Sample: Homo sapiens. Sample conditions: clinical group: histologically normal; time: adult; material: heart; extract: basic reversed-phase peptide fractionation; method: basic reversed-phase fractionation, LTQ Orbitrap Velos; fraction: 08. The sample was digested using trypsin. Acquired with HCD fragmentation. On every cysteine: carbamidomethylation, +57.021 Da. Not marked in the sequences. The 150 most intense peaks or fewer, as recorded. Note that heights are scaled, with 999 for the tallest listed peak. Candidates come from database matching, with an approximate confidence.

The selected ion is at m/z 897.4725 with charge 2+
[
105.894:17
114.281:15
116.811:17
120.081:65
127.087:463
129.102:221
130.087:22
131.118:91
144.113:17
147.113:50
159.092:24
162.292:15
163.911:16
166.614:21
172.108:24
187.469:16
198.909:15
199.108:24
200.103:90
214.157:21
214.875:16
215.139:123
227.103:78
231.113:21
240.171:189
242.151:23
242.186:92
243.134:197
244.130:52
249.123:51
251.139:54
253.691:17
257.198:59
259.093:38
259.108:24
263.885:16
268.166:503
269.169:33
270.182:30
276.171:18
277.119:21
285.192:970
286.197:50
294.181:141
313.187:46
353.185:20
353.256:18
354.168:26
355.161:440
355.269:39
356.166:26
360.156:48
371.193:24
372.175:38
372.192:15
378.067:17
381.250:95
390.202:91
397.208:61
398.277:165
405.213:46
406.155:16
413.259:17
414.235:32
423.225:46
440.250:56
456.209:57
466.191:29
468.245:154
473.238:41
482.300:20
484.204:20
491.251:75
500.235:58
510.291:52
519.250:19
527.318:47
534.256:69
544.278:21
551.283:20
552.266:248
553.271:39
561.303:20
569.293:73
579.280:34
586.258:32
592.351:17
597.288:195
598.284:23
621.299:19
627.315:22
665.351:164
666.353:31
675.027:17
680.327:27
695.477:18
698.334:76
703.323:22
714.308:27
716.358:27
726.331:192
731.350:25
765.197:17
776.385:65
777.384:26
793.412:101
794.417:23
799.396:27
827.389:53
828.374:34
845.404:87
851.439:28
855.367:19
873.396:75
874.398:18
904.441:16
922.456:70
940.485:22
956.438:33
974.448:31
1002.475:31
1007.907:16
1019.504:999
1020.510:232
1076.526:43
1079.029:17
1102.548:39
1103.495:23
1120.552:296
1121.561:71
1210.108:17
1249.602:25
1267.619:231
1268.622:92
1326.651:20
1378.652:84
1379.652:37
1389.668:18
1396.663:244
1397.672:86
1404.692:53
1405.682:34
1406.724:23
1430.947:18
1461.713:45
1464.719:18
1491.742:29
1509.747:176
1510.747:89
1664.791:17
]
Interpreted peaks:
* 120.081 = imm(F)
* 129.102 = a1
* 130.087 = y1-NH3
* 147.113 = y1
* 199.108 = internal-TP
* 214.157 = internal-QI-CO
* 215.139 = internal-IE-CO
* 227.103 = internal-PE
* 231.113 = internal-FT-H2O
* 242.151 = internal-QI
* 242.186 = internal-KI
* 243.134 = internal-IE
* 249.123 = internal-FT
* 257.198 = a2
* 259.093 = internal-EE
* 259.108 = internal-EF-H2O
* 268.166 = b2-NH3
* 269.169 = b2-NH3 13C
* 276.171 = y2-H2O
* 277.119 = internal-EF
* 285.192 = b2
* 286.197 = b2 13C
* 294.181 = y2
* 353.185 = internal-EQI-H2O
* 354.168 = internal-IEE-H2O
* 355.161 = internal-PEQ
* 356.166 = internal-PEQ 13C
* 371.193 = internal-EQI
* 372.175 = internal-IEE
* 372.192 = internal-IEF-H2O
* 381.250 = b3-NH3
* 390.202 = internal-IEF
* 398.277 = b3
* 405.213 = y3-H2O
* 423.225 = y3
* 456.209 = internal-TPEQ
* 468.245 = internal-PEQI
* 491.251 = internal-IEFT
* 500.235 = internal-EQIE
* 510.291 = b4-NH3
* 527.318 = b4
* 534.256 = y4-H2O
* 552.266 = y4
* 553.271 = y4 13C
* 597.288 = internal-PEQIE
* 665.351 = y5
* 666.353 = y5 13C
* 726.331 = internal-PEQIEE
* 776.385 = y6-NH3
* 777.384 = y6-NH3 13C
* 793.412 = y6
* 794.417 = y6 13C
* 904.441 = y7-H2O
* 922.456 = y7
* 1002.475 = y8-NH3
* 1019.504 = y8
* 1020.510 = y8 13C
* 1102.548 = y9-H2O
* 1120.552 = y9
* 1121.561 = y9 13C
* 1249.602 = y10-H2O
* 1267.619 = y10
* 1268.622 = y10 13C
* 1378.652 = y11-H2O
* 1379.652 = y11-H2O 13C
* 1396.663 = y11
* 1397.672 = y11 13C
* 1491.742 = y12-H2O
* 1509.747 = y12
* 1510.747 = y12 13C
Candidate peptides:
  [+43.0058]-IKIEFTPEQIEEFK: 85%
  IK[+43.0058]IEFTPEQIEEFK: 15%
The site of the modification is ambiguous.
Theoretical neutral mass: 1792.9247 Da
Mass error: +3.2 ppm
From protein: Myosin light chain 3 (MYL3, P08590)
Location: 42-55
Protein's organism: Homo sapiens
Neutral mass: 1792.930 Da